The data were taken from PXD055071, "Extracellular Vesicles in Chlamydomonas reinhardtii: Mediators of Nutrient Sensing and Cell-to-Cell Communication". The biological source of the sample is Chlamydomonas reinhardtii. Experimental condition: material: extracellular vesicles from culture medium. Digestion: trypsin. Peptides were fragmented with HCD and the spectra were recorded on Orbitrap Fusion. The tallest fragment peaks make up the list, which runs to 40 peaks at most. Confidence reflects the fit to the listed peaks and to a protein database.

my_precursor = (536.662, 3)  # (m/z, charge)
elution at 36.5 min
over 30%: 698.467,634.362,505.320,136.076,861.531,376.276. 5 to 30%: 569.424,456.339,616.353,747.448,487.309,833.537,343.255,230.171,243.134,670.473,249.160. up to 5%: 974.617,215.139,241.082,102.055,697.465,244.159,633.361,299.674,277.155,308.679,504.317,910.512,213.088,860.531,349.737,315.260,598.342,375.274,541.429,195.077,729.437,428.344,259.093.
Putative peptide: (+229.16)-LLLEYLEEK(+229.16) (confident, 99%)
PTMs: a TMT 6/10/11-plex tag on the N-terminus and a TMT 6/10/11-plex tag on K9
Chemical formula: C70[13C]8H128N12[15N]2O21
Matched intensity: 97%
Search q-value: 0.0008
From protein: Glutathione S-transferase class-mu 26 kDa isozyme (P08515)
Protein positions: 19-27
Precursor neutral mass: 1606.964 Da
Order not shown by the fragments: none
Peaks accounted for: 102.055 imm E; 136.076 imm Y; 215.139 LE-CO internal; 230.171 tag ion; 241.082 EE-H2O internal; 243.134 LE internal; 244.159 y2-H2O++; 249.160 YL-CO internal; 259.093 EE internal; 277.155 YL internal; 308.679 y3-H2O++; 315.260 a1; 343.255 b1; 376.276 y1; 428.344 a2; 456.339 b2; 487.309 y2-H2O; 505.320 y2; 541.429 a3; 569.424 b3; 616.353 y3-H2O; 633.361 y8++; 634.362 y3; 670.473 a4; 698.467 b4; 729.437 y4-H2O; 747.448 y4; 833.537 a5; 861.531 b5; 910.512 y5; 974.617 b6